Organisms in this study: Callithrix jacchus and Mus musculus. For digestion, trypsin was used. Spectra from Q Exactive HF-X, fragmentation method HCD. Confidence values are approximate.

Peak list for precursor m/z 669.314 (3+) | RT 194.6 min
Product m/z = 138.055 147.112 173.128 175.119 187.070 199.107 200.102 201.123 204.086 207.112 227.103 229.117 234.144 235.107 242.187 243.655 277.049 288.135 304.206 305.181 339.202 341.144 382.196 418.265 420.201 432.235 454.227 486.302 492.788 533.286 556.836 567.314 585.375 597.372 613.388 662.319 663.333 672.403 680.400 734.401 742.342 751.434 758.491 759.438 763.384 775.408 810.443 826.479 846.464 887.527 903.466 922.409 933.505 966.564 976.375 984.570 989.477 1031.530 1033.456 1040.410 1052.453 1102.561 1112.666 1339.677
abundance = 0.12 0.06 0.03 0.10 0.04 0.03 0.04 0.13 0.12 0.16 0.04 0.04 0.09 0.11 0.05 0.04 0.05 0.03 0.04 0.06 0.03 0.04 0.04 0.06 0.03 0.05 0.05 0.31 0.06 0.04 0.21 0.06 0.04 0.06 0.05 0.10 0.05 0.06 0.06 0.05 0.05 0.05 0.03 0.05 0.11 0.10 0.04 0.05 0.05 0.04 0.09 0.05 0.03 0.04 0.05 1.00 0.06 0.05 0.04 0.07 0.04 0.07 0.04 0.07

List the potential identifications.
C[Carboxymethyl]DSFLHQSPSSSSVPTLR
How sure: secure, 99%

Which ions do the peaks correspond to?
y1 175.12
y4²⁺ 243.66
b2 277.05
y4 486.30
y5 585.38
y6 672.40
y7 759.44
y8 846.46
y9 933.51
b8 976.38
Probably mixed in: AYAQQLTEWAR (2+, m/z 668.84): b2 235.11, y3 432.24, y6 775.41, y7 903.47, y8 1031.53, y9 1102.56